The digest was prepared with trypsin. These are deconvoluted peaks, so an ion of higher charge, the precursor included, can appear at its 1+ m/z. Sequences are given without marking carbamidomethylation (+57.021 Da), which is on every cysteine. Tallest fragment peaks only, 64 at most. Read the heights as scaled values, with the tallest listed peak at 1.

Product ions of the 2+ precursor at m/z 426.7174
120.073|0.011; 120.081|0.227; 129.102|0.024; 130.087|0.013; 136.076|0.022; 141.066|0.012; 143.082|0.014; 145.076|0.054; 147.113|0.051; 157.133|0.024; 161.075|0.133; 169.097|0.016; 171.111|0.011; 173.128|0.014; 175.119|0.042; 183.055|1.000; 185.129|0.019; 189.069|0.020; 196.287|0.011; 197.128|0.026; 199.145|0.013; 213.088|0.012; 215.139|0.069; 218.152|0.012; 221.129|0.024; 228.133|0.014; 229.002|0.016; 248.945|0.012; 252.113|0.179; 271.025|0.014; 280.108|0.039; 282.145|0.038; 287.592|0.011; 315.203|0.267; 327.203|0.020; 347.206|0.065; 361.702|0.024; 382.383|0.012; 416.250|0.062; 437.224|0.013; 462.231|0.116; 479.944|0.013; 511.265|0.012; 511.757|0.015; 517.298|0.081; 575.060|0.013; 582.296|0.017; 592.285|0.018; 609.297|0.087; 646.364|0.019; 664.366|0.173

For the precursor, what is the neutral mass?
851.420 Da, the result of (m/z minus 1.00728) times 2.

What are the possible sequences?
GMFTTPAK, 0.99

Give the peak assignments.
147.113	y1
218.152	y2
315.203	y3
416.250	y4
517.298	y5
664.366	y6
189.069	b2
129.102	y1-18
130.087	y1-17
161.075	a2
120.081	immonium F